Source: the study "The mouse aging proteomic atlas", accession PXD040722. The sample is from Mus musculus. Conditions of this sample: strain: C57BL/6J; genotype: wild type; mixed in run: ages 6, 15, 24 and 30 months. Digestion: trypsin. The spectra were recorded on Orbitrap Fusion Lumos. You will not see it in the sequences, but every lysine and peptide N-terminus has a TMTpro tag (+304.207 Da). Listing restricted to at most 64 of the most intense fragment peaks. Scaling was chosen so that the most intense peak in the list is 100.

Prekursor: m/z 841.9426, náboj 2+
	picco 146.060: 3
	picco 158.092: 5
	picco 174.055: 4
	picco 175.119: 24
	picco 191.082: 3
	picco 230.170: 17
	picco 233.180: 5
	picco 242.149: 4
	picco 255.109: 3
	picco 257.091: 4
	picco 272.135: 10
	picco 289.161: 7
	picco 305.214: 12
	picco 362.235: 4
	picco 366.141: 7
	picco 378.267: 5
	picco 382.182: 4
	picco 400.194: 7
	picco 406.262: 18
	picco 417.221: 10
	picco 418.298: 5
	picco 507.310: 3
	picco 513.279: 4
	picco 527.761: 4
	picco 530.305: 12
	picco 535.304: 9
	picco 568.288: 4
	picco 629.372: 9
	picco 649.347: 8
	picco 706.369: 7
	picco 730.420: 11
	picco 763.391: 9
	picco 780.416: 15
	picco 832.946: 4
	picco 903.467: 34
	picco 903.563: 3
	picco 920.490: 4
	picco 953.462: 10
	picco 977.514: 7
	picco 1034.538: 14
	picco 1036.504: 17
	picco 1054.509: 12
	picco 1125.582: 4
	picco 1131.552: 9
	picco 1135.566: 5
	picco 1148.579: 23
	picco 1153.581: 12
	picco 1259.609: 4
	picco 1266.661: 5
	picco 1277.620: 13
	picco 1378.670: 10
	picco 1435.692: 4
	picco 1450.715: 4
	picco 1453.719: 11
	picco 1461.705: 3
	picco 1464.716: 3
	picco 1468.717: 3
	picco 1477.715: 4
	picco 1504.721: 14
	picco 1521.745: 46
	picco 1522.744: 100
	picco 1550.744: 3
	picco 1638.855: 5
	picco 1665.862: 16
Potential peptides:
1. TENGGW(kyn)TVIQNR (90%)
Modifications: oxidation to kynurenine on W6
Mass error: -0.1 ppm
Share of listed intensity explained: 52%
Bond coverage: 11 of 11
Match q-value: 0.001
Protein: Fibrinogen beta chain (Fgb, Q8K0E8)
Residues: 264-275
Taxon: Mus musculus
Measured neutral mass: 1681.871 Da
Fragment ions:
- y7-NH3, 903.467
- y1, 175.119
- y10, 1148.579
- b1, 406.262
- b7-H2O, 1036.504
- y9, 1034.538
- y11, 1277.620
- intact tag, 305.214
- b8, 1153.581
- b7, 1054.509
- y4, 530.305
- y6, 730.420
- y2-NH3, 272.135
- b6, 953.462
- y3, 417.221
- b2, 535.304
- b5, 763.391
- y5, 629.372
- y10-NH3, 1131.552
- b3, 649.347
- y2, 289.161
- b4, 706.369
- y3-NH3, 400.194
- y8, 977.514
- b9, 1266.661
- a1, 378.267
- y1-NH3, 158.092
- b8-H2O, 1135.566
- y11-H2O, 1259.609
- y7, 920.490
- y4-NH3, 513.279
- int. IQ, 242.149
- a8, 1125.582
- a2, 507.310